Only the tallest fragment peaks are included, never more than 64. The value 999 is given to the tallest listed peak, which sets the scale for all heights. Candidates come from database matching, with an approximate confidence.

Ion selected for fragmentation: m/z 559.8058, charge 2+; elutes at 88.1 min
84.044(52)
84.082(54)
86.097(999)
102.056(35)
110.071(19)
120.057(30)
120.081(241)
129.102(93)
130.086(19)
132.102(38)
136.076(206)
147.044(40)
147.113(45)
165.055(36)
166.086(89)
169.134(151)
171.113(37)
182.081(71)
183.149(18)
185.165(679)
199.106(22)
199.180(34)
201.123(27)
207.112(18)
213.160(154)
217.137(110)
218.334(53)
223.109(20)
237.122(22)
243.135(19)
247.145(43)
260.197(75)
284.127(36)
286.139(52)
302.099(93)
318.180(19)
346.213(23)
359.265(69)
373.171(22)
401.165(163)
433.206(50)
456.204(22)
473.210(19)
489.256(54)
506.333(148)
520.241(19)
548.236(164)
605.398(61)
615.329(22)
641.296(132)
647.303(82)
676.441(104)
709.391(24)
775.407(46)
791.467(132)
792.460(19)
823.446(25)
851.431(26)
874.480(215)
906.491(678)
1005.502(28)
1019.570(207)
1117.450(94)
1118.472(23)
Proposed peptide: LMVDRLPQF
Certainty: fairly confident
Could also be: none found
PTMs: none | Chemical formula: C51H83N13O13S | Calculated mass: 1117.5954 Da | Precursor mass error: +1.5 ppm | Intensity explained: 28% | Organism: Homo sapiens
Annotated peaks: 166.086 [y1], 775.407 [y6], 874.480 [y7], 1005.502 [y8], 615.329 [b5], 217.137 [a2], 84.044 [Imm-Q-NH3], 86.097 [Imm-L/I], 120.081 [Imm-F]
Looks chimeric with: VLDDAVFVLK (2+, m/z 559.83): 147.113 [y1], 213.160 [b2], 260.197 [y2], 359.265 [y3], 506.333 [y4], 605.398 [y5], 676.441 [y6], 791.467 [y7], 906.491 [y8], 1019.570 [y9]

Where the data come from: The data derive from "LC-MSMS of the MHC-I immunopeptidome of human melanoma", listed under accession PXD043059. Organism(s): Homo sapiens. Recorded for this sample: extract: MHC class I immunoprecipitated peptides. The peptides were analyzed without enzymatic digestion. Source instrument: orbitrap.